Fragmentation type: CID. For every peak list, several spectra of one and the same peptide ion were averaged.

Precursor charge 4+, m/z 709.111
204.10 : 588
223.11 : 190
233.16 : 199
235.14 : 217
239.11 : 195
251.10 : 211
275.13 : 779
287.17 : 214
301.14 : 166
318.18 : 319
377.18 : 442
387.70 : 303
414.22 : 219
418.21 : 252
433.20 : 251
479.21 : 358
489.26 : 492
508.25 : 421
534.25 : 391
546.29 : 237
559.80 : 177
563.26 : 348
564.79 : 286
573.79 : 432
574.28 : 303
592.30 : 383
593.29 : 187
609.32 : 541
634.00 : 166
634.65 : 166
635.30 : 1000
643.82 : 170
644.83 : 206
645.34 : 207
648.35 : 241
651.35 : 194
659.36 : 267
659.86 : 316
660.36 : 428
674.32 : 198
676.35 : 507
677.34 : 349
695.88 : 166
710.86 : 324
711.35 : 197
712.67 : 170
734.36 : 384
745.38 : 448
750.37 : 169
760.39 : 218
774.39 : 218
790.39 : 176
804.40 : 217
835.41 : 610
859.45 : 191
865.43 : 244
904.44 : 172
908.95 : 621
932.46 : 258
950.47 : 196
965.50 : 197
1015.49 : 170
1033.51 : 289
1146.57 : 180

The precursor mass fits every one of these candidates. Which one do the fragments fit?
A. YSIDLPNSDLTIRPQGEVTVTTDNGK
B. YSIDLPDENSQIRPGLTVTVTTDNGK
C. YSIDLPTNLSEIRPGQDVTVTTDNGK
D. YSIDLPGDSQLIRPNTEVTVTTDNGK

Candidate C.

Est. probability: 99%
Interpreted peaks: a2 at 223.11, b2 at 251.10, y3-NH3 at 301.14, y3 at 318.18, y8(2+) at 418.21, y4 at 433.20, b4 at 479.21, y5 at 534.25, b5-H2O at 574.28, b5 at 592.30, b5 M+1 at 593.29, y6 at 635.30, y7 at 734.36, b7 at 790.39, y8 at 835.41, y16(2+) at 865.43, b8 at 904.44, y17(2+) at 908.95, b17(2+) at 950.47, y18(2+) at 965.50